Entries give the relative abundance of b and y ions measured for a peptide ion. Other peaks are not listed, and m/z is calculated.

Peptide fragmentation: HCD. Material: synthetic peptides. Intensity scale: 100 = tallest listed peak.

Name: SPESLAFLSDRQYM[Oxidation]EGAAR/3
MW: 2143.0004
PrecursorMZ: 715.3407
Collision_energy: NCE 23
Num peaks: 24
175.119 1 y1
185.092 19 b2
314.135 21 b3
374.215 3 y4
401.167 12 b4
503.257 2 y5
514.251 15 b5
549.261 7 y9 2+
585.288 16 b6
602.304 1 b11 2+
606.775 8 y10 2+
650.293 33 y6
666.333 2 b12 2+
706.833 41 y12 2+
732.356 6 b7
780.367 66 y13 2+
813.356 2 y7
815.886 100 y14 2+
845.440 5 b8
872.428 28 y15 2+
915.944 49 y16 2+
932.472 1 b9
980.465 34 y17 2+
1028.991 2 y18 2+

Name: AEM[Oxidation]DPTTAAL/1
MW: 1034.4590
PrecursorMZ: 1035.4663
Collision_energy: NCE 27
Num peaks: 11
348.122 5 b3
375.224 2 y4
463.149 20 b4
560.202 6 b5
573.324 57 y6
661.250 20 b6
688.351 9 y7
762.297 40 b7
833.335 100 b8
835.387 5 y8
904.372 71 b9

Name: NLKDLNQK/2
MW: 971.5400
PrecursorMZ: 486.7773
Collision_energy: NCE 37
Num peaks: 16
147.113 31 y1
228.134 24 b2
275.171 17 y2
349.695 3 b6 2+
356.229 2 b3
373.214 34 y6 2+
389.214 33 y3
429.756 16 y7 2+
471.256 30 b4
502.298 42 y4
584.340 14 b5
617.325 96 y5
698.383 8 b6
745.420 100 y6
826.442 2 b7
858.504 11 y7

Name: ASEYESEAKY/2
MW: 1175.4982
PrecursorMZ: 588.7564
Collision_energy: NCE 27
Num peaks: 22
159.076 99 b2
182.081 71 y1
288.119 73 b3
310.176 77 y2
363.669 3 y6 2+
381.213 60 y3
445.201 14 y7 2+
451.182 16 b4
498.219 3 b9 2+
509.722 6 y8 2+
510.256 19 y4
553.238 11 y9 2+
580.225 23 b5
597.288 81 y5
667.257 3 b6
726.330 67 y6
796.300 6 b7
867.337 7 b8
889.394 100 y7
995.432 3 b9
1018.436 51 y8
1105.468 20 y9

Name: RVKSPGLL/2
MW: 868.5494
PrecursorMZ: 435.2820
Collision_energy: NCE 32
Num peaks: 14
132.102 26 y1
236.156 3 b4 2+
245.186 18 y2
256.177 5 b2
284.682 7 b5 2+
313.193 36 b6 2+
369.735 100 b7 2+
384.272 22 b3
399.260 16 y4
471.304 30 b4
486.292 3 y5
568.357 3 b5
625.378 77 b6
738.462 36 b7